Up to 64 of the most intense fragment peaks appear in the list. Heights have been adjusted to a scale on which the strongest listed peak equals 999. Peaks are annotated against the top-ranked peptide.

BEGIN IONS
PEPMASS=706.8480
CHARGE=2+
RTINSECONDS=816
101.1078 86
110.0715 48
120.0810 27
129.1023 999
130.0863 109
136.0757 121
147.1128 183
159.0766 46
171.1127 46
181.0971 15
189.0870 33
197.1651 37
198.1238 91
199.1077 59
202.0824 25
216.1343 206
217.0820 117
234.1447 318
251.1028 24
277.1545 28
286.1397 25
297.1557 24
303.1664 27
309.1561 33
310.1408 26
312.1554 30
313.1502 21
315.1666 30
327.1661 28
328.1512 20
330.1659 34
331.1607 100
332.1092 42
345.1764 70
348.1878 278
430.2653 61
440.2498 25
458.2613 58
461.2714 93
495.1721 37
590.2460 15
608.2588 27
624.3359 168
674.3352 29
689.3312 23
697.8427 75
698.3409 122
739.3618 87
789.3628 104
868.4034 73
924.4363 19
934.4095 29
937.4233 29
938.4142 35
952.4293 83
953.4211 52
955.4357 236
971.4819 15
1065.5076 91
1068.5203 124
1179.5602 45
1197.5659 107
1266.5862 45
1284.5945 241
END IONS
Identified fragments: 147.11 (y1), 234.14 (y2), 348.19 (y3), 461.27 (y4), 624.34 (y5), 739.36 (y6), 868.40 (y7), 955.44 (y8), 1068.52 (y9), 1197.57 (y10), 1284.59 (y11), 216.13 (b2), 345.18 (b3), 458.26 (b4), 674.34 (b6), 789.36 (b7), 952.43 (b8), 1065.51 (b9), 1179.56 (b10), 1266.59 (b11), 129.10 (y1-18), 130.09 (y1-17), 331.16 (y3-17), 937.42 (y8-18), 938.41 (y8-17), 198.12 (b2-18), 199.11 (b2-17), 327.17 (b3-18), 328.15 (b3-17), 440.25 (b4-18), 934.41 (b8-18), 101.11 (a1), 430.27 (a4), 924.44 (a8), 697.84 (p-18^2), 698.34 (p-17^2), 189.09 (internal SE-28), 202.08 (internal NS), 217.08 (internal SE), 277.15 (internal YL), 297.16 (internal LNS-18), 312.16 (internal SEL-18), 315.17 (internal LNS), 330.17 (internal SEL), 332.11 (internal SED), 495.17 (internal SEDY), 136.08 (imm(Y))
Peptide call: KSELSEDYLNSK
Probability correct: 99%
Other contenders: none
Modified residues: none
Formula: C60H97N15O24
Theoretical neutral mass: 1411.6831 Da
Bond coverage: 11 of 11
Protein: Nitroreductase (Cthe_3037, A3DJV4)
Residues: 76-87
Taxon: Acetivibrio thermocellus
Neutral mass: 1411.681 Da

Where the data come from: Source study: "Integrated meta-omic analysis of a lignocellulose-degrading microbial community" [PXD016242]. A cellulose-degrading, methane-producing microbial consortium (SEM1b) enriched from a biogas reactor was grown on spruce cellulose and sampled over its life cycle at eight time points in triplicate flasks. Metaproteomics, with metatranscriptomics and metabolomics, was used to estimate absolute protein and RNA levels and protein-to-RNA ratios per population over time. The digesting enzyme was trypsin. Instrument = Q Exactive; fragmentation = HCD.